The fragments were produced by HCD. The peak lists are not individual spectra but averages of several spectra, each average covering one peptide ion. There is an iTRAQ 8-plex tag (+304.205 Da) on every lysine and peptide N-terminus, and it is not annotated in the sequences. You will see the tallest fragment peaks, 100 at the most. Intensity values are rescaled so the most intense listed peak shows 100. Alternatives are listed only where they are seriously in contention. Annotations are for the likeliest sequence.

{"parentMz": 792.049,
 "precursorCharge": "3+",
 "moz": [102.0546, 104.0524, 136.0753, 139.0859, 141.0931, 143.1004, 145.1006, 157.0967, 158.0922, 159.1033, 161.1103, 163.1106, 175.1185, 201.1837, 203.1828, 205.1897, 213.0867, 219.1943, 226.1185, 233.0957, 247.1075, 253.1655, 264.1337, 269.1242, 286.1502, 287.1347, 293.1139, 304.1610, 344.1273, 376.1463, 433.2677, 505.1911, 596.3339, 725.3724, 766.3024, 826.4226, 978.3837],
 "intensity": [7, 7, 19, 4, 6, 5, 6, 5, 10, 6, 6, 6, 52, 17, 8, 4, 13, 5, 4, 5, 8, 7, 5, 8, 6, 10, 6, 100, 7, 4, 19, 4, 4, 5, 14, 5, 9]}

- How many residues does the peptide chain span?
  17 residues long.

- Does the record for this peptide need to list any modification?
  Modifications to report: none.

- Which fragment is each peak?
  304.16,y2
175.12,y1
433.27,b1
136.08,imm Y
766.30,y6
213.09,internal PD
287.13,y2-NH3
158.09,y1-NH3
978.38,y8
104.05,imm M
344.13,internal PDM
102.05,imm E
286.15,y2-H2O
293.11,internal YE
725.37,b3
233.10,internal TM
826.42,b4
596.33,b2

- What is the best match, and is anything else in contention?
  QYETMAVLRPDMSEDER
Confidence: 99%

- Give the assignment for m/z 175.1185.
  At m/z 175.1185: y1, corresponding to the last residue (R), charge 1+.

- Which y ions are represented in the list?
  y1, y2, y6 and y8.

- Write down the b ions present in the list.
  b1, b2, b3 and b4.